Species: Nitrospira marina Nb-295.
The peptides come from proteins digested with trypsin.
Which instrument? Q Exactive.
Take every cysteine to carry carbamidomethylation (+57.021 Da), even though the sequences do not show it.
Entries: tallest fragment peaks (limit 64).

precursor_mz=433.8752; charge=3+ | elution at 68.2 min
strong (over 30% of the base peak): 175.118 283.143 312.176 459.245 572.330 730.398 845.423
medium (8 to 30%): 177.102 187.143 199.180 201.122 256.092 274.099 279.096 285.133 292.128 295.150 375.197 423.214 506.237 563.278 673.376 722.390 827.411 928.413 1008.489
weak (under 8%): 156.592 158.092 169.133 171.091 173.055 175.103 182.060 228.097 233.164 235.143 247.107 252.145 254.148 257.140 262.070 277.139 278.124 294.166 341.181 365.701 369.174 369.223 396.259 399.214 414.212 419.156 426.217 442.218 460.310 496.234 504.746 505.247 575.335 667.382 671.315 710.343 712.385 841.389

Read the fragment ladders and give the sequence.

Given a precursor m/z of 433.8752 and a charge of 3+, the neutral mass equals 1298.604 Da.

y series, C-terminal end first, starting from the mass of water plus a proton (19.018):
y1 175.118: +156.100 = R
y2 312.176: +137.058 = H
y3 459.245: +147.069 = F
y4 572.330: +113.085 = L/I
y5 673.376: +101.046 = T
y6 730.398: +57.022 = G
y7 845.423: +115.025 = maybe D
y8 1008.489: +163.066 = Y
Interval from the last y ion to the full peptide (MH+): 291.12 = a gap that may be Q + Y (this step gives no order)

Together the steps give (291.12 Da)Y(115.025 Da)GTLFHR, with each open stretch written as its mass. L = Leu or Ile.

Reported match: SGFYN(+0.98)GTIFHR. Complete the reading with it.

- SGF: calculated 291.122, observed 291.12
- N(+0.98): calculated 115.027, observed 115.025
Calculated mass 1298.604 Da; observed 1298.604 Da.

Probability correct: 0.99
Peak annotations: 156.592 is y(2)^2+ | 158.092 is y(1)-17 | 173.055 is N(+0.98)G internal | 175.118 is y(1) | 257.140 is FH-28 internal | 279.096 is YN(+0.98) internal | 285.133 is FH internal | 292.128 is b(3) | 294.166 is y(2)-18 | 295.150 is y(2)-17 | 312.176 is y(2) | 365.701 is y(6)^2+ | 414.212 is y(7)-18^2+ | 423.214 is y(7)^2+ | 442.218 is y(3)-17 | 459.245 is y(3) | 496.234 is y(8)-17^2+ | 504.746 is y(8)^2+ | 572.330 is y(4) | 673.376 is y(5) | 712.385 is y(6)-18 | 730.398 is y(6) | 827.411 is y(7)-18 | 845.423 is y(7) | 1008.489 is y(8)